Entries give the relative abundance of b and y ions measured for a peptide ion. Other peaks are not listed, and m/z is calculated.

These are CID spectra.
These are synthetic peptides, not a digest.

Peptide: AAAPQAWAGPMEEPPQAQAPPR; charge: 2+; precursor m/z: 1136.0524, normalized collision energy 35
369.224	12	y3
439.230	2	b5
440.262	8	y4
510.267	6	b6
568.320	4	y5
639.357	6	y6
696.346	20	b7
767.383	24	b8
824.405	15	b9
864.469	4	y8
881.422	2	y16^2+
961.521	100	y9
1029.497	86	y19^2+
1052.498	4	b11
1065.015	21	y20^2+
1090.564	19	y10
1100.534	3	y21^2+
1181.541	10	b12
1219.607	8	y11
1310.583	47	b13
1350.647	2	y12
1407.636	3	b14
1447.700	33	y13
1504.689	58	b15
1575.758	35	y15
1632.748	2	b16
1703.785	3	b17
1761.838	9	y16
1831.843	4	b18
1832.875	7	y17
1902.880	15	b19

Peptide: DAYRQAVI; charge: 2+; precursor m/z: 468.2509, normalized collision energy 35
187.071	2	b2
231.170	7	y2
350.135	2	b3
353.169	12	b6^2+
375.219	2	y6^2+
402.704	100	b7^2+
410.737	2	y7^2+
430.266	2	y4
506.236	2	b4
586.367	3	y5
634.294	2	b5
705.331	21	b6
749.430	5	y6
804.400	65	b7

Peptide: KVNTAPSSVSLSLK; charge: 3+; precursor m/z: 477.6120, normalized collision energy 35
222.134	1	b4^2+
257.653	19	b5^2+
260.197	2	y2
274.176	3	y5^2+
306.179	3	b6^2+
323.710	6	y6^2+
342.214	1	b3
347.229	8	y3
349.695	5	b7^2+
367.226	7	y7^2+
393.211	4	b8^2+
410.742	3	y8^2+
442.745	8	b9^2+
443.261	23	b4
459.269	100	y9^2+
486.261	8	b10^2+
494.787	1	y10^2+
514.298	58	b5
542.803	2	b11^2+
547.345	56	y5
586.320	4	b12^2+
642.862	5	b13^2+
646.413	15	y6
698.383	5	b7
733.445	6	y7
785.415	6	b8
820.477	4	y8
917.530	11	y9

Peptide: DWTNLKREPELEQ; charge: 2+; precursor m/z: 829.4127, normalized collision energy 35
302.114	5	b2
389.203	2	y3
403.161	2	b3
514.772	1	y8^2+
517.204	3	b4
518.246	1	y4
571.314	2	y9^2+
615.298	17	y5
628.336	6	y10^2+
630.288	13	b5
635.315	5	b10^2+
678.859	14	y11^2+
691.857	17	b11^2+
744.341	4	y6
756.378	48	b12^2+
758.383	2	b6
771.899	100	y12^2+
900.442	29	y7
914.484	12	b7
1028.537	21	y8
1043.527	35	b8
1140.580	2	b9
1141.621	8	y9
1255.664	5	y10
1269.622	8	b10
1356.712	2	y11
1382.706	6	b11
1511.749	3	b12